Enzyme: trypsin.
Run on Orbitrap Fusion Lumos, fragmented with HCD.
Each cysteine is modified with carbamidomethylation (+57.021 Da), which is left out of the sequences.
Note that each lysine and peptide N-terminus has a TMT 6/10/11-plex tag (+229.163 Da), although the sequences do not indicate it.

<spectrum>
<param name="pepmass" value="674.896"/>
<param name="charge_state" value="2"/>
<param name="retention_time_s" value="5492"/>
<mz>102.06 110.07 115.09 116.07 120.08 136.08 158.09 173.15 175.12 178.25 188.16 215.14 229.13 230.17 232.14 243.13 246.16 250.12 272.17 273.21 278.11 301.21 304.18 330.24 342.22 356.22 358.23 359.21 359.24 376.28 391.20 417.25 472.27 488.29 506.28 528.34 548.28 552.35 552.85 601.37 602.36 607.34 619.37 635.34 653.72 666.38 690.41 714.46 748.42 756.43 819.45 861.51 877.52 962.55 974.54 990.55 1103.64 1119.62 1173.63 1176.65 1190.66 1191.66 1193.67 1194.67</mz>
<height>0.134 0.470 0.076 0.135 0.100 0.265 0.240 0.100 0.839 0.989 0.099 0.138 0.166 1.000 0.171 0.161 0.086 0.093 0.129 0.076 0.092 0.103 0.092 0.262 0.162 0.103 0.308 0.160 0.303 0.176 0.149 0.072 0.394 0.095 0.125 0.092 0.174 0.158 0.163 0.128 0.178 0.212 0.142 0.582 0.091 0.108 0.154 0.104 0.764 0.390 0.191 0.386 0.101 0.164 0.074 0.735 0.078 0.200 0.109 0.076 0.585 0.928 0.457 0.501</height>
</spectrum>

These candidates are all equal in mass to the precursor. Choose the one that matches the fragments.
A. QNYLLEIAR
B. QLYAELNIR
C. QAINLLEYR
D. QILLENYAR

A.

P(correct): 99%
Assignments:
ion	m/z
y1	175.12
y2	246.16
y3	359.24
y4	488.29
y5	601.37
y6	714.46
y7	877.52
b1	358.23
b2	472.27
b3	635.34
b4	748.42
b5	861.51
b6	990.55
b7	1103.64
y1-NH3	158.09
y2-NH3	229.13
y3-NH3	342.22
y8-NH3	974.54
a1	330.24
a3	607.34
a6	962.55
precursor-NH3++	666.38
int LLE	356.22
int NYL	391.20
imm E	102.06
imm Y	136.08
cleaved tag	230.17